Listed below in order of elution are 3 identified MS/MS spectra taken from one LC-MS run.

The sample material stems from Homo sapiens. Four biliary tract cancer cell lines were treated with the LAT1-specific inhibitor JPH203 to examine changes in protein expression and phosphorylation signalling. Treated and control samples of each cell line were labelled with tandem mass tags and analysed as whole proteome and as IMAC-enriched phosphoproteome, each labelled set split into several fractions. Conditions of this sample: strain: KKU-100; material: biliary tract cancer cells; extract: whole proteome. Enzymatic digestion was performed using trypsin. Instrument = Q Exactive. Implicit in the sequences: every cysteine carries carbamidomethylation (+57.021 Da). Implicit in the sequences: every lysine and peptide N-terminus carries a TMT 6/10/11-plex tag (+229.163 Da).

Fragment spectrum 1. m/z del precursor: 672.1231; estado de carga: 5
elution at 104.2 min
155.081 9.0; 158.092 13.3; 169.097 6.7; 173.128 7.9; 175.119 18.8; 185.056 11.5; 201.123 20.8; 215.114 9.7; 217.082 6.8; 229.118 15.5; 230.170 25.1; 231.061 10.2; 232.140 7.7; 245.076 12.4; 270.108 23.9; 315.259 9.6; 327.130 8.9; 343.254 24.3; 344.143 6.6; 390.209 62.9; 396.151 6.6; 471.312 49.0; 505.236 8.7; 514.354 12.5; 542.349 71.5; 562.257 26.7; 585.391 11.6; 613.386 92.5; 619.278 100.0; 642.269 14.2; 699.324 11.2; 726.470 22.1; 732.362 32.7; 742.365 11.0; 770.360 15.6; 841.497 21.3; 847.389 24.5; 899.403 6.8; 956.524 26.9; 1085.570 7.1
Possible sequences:
  LQAALDDEEAGGRPAMEPGN(+0.98)GSLDLGGDSAGR, fairly confident, 85%
PTMs: deamidation on N20 | Elemental formula: C134[13C]4H223N40[15N]O54S | Backbone bonds with an ion: 16 of 31 | Protein's organism: Homo sapiens
Fragment ions: 155.081 -> int(PG) | 158.092 -> y1-NH3 | 169.097 -> int(PA) | 173.128 -> int(SL-CO) | 175.119 -> y1 | 201.123 -> int(SL) | 215.114 -> y2-NH3 | 217.082 -> int(DE-CO) | 229.118 -> int(LD) | 230.170 -> whole tag | 231.061 -> int(DD) | 232.140 -> y2 | 245.076 -> int(DE) | 270.108 -> int(PGN(+0.98)) | 315.259 -> a1 | 327.130 -> int(PGN(+0.98)G) | 343.254 -> b1 | 344.143 -> int(LDD) | 390.209 -> y4 | 471.312 -> b2 | 505.236 -> y5 | 514.354 -> a3 | 542.349 -> b3 | 562.257 -> y6 | 585.391 -> a4 | 613.386 -> b4 | 619.278 -> y7 | 726.470 -> b5 | 732.362 -> y8 | 841.497 -> b6 | 847.389 -> y9 | 956.524 -> b7 | 1085.570 -> b8

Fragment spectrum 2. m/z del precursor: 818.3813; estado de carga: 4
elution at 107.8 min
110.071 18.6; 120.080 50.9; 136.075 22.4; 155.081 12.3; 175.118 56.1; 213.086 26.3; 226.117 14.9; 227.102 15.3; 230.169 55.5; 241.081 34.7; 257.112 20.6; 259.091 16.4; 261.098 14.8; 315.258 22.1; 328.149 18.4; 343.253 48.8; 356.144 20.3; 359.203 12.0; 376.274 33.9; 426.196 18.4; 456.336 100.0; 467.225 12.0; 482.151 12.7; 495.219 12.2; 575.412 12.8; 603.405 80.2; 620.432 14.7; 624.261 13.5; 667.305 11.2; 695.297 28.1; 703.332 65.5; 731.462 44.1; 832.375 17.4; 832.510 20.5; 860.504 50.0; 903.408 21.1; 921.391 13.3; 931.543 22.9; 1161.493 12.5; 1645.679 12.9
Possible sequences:
  ILFQEAPN(+0.98)GPGAEAPEEEEEAEPYMHR, fairly confident, 90%
PTMs: deamidation on N8 | Elemental formula: C140[13C]4H213N34[15N]O50S | Backbone bonds with an ion: 12 of 26 | Protein's organism: Homo sapiens
Fragment ions: 110.071 -> imm H | 120.080 -> imm F | 136.075 -> imm Y | 155.081 -> int(GP) | 175.118 -> y1 | 213.086 -> int(PN(+0.98)) | 226.117 -> int(PGA) | 227.102 -> int(PE) | 230.169 -> whole tag | 241.081 -> int(EE-H2O) | 259.091 -> int(EE) | 315.258 -> a1 | 343.253 -> b1 | 356.144 -> int(PEE) | 426.196 -> int(QEAP) | 456.336 -> b2 | 495.219 -> int(PN(+0.98)GPGA) | 575.412 -> a3 | 603.405 -> b3 | 703.332 -> y5 | 731.462 -> b4 | 832.375 -> y6 | 832.510 -> a5 | 860.504 -> b5 | 903.408 -> y7 | 931.543 -> b6 | 1161.493 -> y9 | 1645.679 -> y13

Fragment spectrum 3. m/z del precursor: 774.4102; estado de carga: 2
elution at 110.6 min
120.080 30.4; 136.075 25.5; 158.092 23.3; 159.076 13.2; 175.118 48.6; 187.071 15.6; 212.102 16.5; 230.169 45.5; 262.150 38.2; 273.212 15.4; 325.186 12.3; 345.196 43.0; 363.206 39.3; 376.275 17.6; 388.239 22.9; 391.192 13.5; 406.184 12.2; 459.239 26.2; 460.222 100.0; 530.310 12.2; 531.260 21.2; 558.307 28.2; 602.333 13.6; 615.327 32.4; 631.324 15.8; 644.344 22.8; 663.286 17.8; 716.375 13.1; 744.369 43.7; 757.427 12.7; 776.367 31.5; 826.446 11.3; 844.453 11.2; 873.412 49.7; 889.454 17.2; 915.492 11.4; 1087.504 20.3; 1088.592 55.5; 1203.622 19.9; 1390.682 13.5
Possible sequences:
  DN(+0.98)ALLSAIEESR, confident, 99%
PTMs: deamidation on N2 | Elemental formula: C62[13C]4H111N16[15N]O25 | Backbone bonds with an ion: 10 of 11 | Protein's organism: Homo sapiens
Fragment ions: 158.092 -> y1-NH3 | 159.076 -> int(SA) | 175.118 -> y1 | 187.071 -> int(N(+0.98)A) | 230.169 -> whole tag | 262.150 -> y2 | 345.196 -> b1 | 391.192 -> y3 | 460.222 -> b2 | 531.260 -> b3 | 644.344 -> b4 | 757.427 -> b5 | 826.446 -> b6-H2O | 844.453 -> b6 | 915.492 -> b7 | 1088.592 -> y10 | 1203.622 -> y11